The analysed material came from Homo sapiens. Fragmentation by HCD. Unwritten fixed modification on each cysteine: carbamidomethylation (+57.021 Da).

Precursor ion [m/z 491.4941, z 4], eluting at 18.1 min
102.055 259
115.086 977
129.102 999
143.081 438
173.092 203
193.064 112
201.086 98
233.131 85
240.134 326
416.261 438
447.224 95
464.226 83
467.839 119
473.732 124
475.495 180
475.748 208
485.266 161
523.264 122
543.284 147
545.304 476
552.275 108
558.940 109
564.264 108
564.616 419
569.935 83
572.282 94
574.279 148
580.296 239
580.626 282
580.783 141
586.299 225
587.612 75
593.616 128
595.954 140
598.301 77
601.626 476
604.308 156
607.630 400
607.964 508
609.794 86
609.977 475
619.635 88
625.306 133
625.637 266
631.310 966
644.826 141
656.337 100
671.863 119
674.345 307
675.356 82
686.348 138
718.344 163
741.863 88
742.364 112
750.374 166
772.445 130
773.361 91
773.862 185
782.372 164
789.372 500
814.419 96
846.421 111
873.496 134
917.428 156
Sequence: AAEKQM[Oxidation]KDKQDEEQRL
Estimated probability: 99%
Mods: oxidation on M6
Formula: C79H135N25O31S
Calculated monoisotopic mass: 1961.9477 Da
Error: -0.2 ppm
Matched intensity: 57%
Protein's organism: Homo sapiens
Precursor neutral mass: 1961.947 Da
Stretches of unproven order: Q14-L16
Labelled peaks:
- 102.055: imm. E
- 115.086: a2
- 143.081: b2
- 173.092: int(AE-CO)
- 201.086: int(AE)
- 416.261: y3
- 473.732: y15⁴⁺
- 475.495: parent-CH4SO⁴⁺
- 475.748: parent-CH4SO⁴⁺ isotope
- 523.264: y8²⁺
- 545.304: y4
- 564.616: y13³⁺
- 580.783: y9²⁺
- 607.630: y14³⁺
- 607.964: y14³⁺ isotope
- 631.310: y15³⁺
- 644.826: y10²⁺
- 656.337: y5-H2O
- 674.345: y5
- 686.348: y11-CH4SO²⁺
- 718.344: y11²⁺
- 750.374: y12-CH4SO²⁺
- 773.361: y12-H2O²⁺
- 773.862: y12-NH3²⁺
- 782.372: y12²⁺
- 789.372: y6
- 814.419: y13-CH4SO²⁺
- 846.421: y13²⁺
- 917.428: y7